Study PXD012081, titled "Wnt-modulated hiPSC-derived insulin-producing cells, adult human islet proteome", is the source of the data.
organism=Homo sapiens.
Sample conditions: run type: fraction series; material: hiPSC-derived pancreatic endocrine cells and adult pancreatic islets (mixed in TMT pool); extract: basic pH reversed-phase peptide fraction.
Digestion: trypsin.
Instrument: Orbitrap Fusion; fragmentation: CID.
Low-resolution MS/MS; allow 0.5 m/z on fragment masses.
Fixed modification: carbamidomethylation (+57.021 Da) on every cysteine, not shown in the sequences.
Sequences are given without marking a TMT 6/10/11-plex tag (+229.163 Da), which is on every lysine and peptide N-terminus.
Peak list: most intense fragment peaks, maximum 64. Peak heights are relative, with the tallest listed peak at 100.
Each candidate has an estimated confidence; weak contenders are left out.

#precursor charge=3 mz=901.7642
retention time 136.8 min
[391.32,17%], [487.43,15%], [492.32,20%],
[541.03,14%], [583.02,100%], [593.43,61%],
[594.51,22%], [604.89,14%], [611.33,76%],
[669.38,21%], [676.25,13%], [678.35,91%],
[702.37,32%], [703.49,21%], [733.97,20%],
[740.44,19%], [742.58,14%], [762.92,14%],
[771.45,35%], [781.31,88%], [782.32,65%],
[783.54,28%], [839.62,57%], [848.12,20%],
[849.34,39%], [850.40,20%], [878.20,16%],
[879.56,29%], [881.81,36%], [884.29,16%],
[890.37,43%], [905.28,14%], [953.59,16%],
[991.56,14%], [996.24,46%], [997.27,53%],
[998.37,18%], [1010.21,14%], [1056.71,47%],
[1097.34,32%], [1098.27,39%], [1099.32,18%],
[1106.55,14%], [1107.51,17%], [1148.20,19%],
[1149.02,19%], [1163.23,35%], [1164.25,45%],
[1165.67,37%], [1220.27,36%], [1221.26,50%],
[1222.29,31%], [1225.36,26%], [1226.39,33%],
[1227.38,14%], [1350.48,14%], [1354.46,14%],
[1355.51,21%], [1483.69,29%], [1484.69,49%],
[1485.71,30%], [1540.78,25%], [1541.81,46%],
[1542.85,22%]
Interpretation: SVASQFFTQEEGPGIDGMTTSER (prob. 0.99)
Chemical formula: C112[13C]4H180N29[15N]O42S
Error: +0.4 ppm
Explained intensity: 30%
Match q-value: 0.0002
From protein: Symplekin (SYMPK, Q92797)
Protein positions: 13-35
Taxon: Homo sapiens
Observed mass: 2702.271 Da
Order taken from the database: S1-Q5, P13-G14, I15-D16, G17-M18, T20-R23
What each peak is: y4 (492.32) | y5 (593.43) | y7 (781.31) | y11 (1163.23) | y12 (1220.27) | b5 (702.37) | b6 (849.34) | b7 (996.24) | b8 (1097.34) | b9 (1225.36) | b10 (1354.46) | b11 (1483.69) | b11++ (742.58) | b12 (1540.78) | b14++ (848.12) | b19++ (1106.55) | y8-H2O (878.20) | y7++ or y3 (391.32) | y5 13C (594.51) | b6 13C (850.40)